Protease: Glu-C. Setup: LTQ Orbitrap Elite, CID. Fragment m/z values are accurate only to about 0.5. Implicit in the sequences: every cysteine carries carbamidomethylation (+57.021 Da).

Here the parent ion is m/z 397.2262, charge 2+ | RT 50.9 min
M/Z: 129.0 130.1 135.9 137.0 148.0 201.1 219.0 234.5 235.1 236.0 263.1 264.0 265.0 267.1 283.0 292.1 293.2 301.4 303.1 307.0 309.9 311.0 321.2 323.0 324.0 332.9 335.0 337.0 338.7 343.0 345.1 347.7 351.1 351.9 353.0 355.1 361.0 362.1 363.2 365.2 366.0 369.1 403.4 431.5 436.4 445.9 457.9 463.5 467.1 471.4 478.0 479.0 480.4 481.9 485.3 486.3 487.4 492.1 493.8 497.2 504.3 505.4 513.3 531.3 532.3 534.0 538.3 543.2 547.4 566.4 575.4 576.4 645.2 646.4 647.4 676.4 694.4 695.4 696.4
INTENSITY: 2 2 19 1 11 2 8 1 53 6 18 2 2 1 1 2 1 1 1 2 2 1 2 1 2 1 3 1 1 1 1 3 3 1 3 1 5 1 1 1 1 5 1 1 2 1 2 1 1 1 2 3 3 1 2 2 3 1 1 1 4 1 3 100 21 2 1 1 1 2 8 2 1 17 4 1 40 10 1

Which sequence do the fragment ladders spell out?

The precursor ion at m/z 397.2262 carries charge 2+, so its neutral mass is 792.438 Da.

y series from the C-terminal end, starting value H2O + H+ (19.018):
y1 148.0: +129.0 = E
y2 219.0: +71.0 = A
y? 531.3: +312.3 = a gap consistent with R + R
y? 694.4: +163.1 = Y
Subtract the last y ion from the whole peptide (MH+): 99.0 = V

For the b series, read from the N-terminus and start from a proton (1.007):
b2 263.1: +262.1 = a gap (could be D + F, or D + M(+15.99), or M + M, or V + Y, in either order)
b4 504.3: +241.2 = a gap (could be K/Q + L/I, in either order)
b5 575.4: +71.1 = A
b6 646.4: +71.0 = A
Last b -> MH+ - H2O (whole peptide): 129.0 = E

From these steps alone: VY[241.2]AAE.

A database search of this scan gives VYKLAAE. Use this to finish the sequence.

241.2 = KL (calculated 241.179)
Total: 792.438 Da calculated, 792.438 Da from the precursor.

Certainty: almost certain, 98%
Ions assigned: y5 at 531.3; a2 at 235.1; y6 at 694.4; y5 13C at 532.3; Y immonium at 135.9; b2 at 263.1; b6 at 646.4; y1 at 148.0; y6 13C at 695.4; b5 at 575.4; y2 at 219.0; b4 at 504.3; b6 13C at 647.4; y5-H2O at 513.3; y6^2 at 347.7; y1-H2O at 130.1; b4-H2O at 486.3; b5 13C at 576.4; b4 13C at 505.4